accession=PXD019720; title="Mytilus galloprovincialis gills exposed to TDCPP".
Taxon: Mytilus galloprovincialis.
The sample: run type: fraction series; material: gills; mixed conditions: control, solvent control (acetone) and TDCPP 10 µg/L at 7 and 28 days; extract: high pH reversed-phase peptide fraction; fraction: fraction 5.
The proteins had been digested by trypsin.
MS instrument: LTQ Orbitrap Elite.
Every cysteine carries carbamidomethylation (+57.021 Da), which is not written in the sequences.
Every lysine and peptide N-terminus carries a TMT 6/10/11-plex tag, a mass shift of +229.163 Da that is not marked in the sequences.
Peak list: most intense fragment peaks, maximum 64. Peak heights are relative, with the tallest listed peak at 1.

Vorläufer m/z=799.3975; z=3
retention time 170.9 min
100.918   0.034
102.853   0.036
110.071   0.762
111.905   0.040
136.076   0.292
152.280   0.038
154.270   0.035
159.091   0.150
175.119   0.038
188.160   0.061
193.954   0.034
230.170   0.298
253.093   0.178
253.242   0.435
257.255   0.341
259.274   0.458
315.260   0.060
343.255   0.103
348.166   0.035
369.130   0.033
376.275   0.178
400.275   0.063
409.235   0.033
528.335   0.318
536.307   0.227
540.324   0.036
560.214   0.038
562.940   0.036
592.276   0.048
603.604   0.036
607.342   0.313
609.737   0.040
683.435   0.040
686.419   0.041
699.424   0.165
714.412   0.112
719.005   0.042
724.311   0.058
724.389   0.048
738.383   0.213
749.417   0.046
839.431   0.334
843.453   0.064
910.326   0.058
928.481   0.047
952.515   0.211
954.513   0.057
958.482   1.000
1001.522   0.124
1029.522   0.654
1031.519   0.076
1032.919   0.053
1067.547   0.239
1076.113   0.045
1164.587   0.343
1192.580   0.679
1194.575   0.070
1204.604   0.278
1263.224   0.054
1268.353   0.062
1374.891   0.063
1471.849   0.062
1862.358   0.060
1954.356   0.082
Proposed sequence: LGQWEDAYHDLTMACK
Conf.: confident, 99%
Modifications: only the fixed ones | Monoisotopic mass: 2395.1706 Da | Explained intensity: 70% | Bonds covered: 15 of 15 | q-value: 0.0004 | Protein match: Suppressor of tumorigenicity protein 13 (MGAL_10B089954, A0A8B6DGK3) | Protein positions: 196-211 | Organism: Mytilus galloprovincialis | Observed mass: 2395.171 Da
Assigned peaks:
100.918   0.034 unassigned
102.853   0.036 unassigned
110.071   0.762 H immonium
111.905   0.040 unassigned
136.076   0.292 Y immonium
152.280   0.038 unassigned
154.270   0.035 unassigned
159.091   0.150 W immonium
175.119   0.038 unassigned
188.160   0.061 unassigned
193.954   0.034 unassigned
230.170   0.298 whole tag
253.093   0.178 int. HD
253.242   0.435 unassigned
257.255   0.341 unassigned
259.274   0.458 unassigned
315.260   0.060 a1
343.255   0.103 b1
348.166   0.035 unassigned
369.130   0.033 unassigned
376.275   0.178 y1
400.275   0.063 b2
409.235   0.033 unassigned
528.335   0.318 b3
536.307   0.227 y2
540.324   0.036 unassigned
560.214   0.038 unassigned
562.940   0.036 unassigned
592.276   0.048 unassigned
603.604   0.036 unassigned
607.342   0.313 y3
609.737   0.040 unassigned
683.435   0.040 unassigned
686.419   0.041 a4
699.424   0.165 unassigned
714.412   0.112 b4
719.005   0.042 unassigned
724.311   0.058 unassigned
724.389   0.048 unassigned
738.383   0.213 y4
749.417   0.046 unassigned
839.431   0.334 y5
843.453   0.064 b5
910.326   0.058 unassigned
928.481   0.047 unassigned
952.515   0.211 y6
954.513   0.057 unassigned
958.482   1.000 b6
1001.522   0.124 a7
1029.522   0.654 b7
1031.519   0.076 unassigned
1032.919   0.053 unassigned
1067.547   0.239 y7
1076.113   0.045 unassigned
1164.587   0.343 a8
1192.580   0.679 b8
1194.575   0.070 unassigned
1204.604   0.278 y8
1263.224   0.054 unassigned
1268.353   0.062 unassigned
1374.891   0.063 unassigned
1471.849   0.062 unassigned
1862.358   0.060 unassigned
1954.356   0.082 unassigned